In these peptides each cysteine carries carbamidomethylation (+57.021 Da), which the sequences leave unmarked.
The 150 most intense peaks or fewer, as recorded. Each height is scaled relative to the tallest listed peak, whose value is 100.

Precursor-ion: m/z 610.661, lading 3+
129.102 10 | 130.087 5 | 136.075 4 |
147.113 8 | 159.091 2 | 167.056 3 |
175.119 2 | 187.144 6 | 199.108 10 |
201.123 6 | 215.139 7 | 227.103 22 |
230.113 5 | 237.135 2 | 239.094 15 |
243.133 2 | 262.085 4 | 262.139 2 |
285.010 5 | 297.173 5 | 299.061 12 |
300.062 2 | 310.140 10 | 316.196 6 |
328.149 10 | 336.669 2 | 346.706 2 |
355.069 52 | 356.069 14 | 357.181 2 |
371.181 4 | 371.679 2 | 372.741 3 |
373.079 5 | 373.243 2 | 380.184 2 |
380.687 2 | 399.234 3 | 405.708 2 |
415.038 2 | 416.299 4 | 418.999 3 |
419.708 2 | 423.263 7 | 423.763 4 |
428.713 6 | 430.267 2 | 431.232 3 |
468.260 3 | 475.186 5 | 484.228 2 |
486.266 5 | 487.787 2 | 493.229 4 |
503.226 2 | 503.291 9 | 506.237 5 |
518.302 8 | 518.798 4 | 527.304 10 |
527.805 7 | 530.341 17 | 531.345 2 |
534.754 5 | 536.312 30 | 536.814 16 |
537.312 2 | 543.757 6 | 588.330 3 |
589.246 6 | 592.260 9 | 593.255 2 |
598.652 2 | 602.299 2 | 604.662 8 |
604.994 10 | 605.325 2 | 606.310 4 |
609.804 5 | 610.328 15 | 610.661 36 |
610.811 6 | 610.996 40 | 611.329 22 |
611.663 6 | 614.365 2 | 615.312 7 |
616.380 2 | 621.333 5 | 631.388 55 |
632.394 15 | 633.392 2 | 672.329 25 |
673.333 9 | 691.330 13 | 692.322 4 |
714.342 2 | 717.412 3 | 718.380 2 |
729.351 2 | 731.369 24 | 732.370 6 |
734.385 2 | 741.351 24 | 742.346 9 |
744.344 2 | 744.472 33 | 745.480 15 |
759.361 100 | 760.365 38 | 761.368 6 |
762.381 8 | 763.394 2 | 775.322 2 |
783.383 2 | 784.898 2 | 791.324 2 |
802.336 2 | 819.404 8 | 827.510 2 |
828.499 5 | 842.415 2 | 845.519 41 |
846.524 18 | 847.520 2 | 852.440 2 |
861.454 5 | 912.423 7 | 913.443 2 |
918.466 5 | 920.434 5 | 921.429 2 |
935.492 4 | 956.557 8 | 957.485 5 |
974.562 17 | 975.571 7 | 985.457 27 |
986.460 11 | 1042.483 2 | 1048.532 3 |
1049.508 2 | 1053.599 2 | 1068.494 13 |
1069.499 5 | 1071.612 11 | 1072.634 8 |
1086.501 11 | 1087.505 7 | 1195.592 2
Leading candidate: RLESEGSPETLTNLRK (confidence 0.99)
PTMs: none; Chemical formula: C76H132N24O28; Monoisotopic mass: 1828.9643 Da; Explained intensity: 71%; Backbone bonds with an ion: 12 of 15; Neutral mass: 1828.961 Da
Labelled peaks: 129.102 y1-H2O, 130.087 y1-NH3, 147.113 y1, 187.144 internal TL-CO, 199.108 internal PE-CO, 215.139 internal TL, 227.103 internal PE, 243.133 internal LE, 310.140 internal PET-H2O, 316.196 y5^2, 328.149 internal PET, 336.669 b6^2, 371.181 b7-H2O^2, 371.679 b7-H2O^2 13C, 372.741 y6^2, 373.243 y6^2 13C, 380.184 b7^2, 380.687 b7^2 13C, 399.234 b3, 416.299 y3, 419.708 b8-H2O^2, 423.263 y7^2, 423.763 y7^2 13C, 428.713 b8^2, 468.260 b4-H2O, 484.228 b9-H2O^2, 486.266 b4, 487.787 y8^2, 493.229 b9^2, 527.304 y9-H2O^2, 527.805 y9-H2O^2 13C, 530.341 y4, 531.345 y4 13C, 534.754 b10-H2O^2, 536.312 y9^2, 536.814 y9^2 13C, 537.312 y9^2 13C2, 543.757 b10^2, 604.662 prec-H2O^3, 604.994 prec-H2O^3 13C, 605.325 prec-H2O^3 13C2, 610.661 prec^3, 610.996 prec^3 13C, 611.329 prec^3 13C2, 611.663 prec^3 13C3, 614.365 y5-NH3, 615.312 b5, 631.388 y5, 632.394 y5 13C, 633.392 y5 13C2, 672.329 b6, 673.333 b6 13C, 731.369 a7, 732.370 a7 13C, 741.351 b7-H2O, 744.472 y6, 745.480 y6 13C, 759.361 b7, 760.365 b7 13C, 761.368 b7 13C2, 827.510 y7-H2O, 828.499 y7-NH3, 845.519 y7, 846.524 y7 13C, 847.520 y7 13C2, 956.557 y8-H2O, 974.562 y8, 975.571 y8 13C, 985.457 b9, 986.460 b9 13C, 1053.599 y9-H2O, 1068.494 b10-H2O, 1069.499 b10-H2O 13C, 1071.612 y9, 1086.501 b10, 1087.505 b10 13C
Another precursor seems to contribute: KTCTTVAFTQVNSEDK (3+, m/z 610.30): 262.139 y2, 592.260 y5, 691.330 y6, 762.381 b7, 920.434 y8

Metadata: Source species: Homo sapiens. Sample details: run type: fraction series; strain: Hep3B; material: cells; health: hepatocellular carcinoma; method: Q Exactive, data-dependent LC-MS/MS; fraction: fraction 1. MS/MS fragmentation: HCD.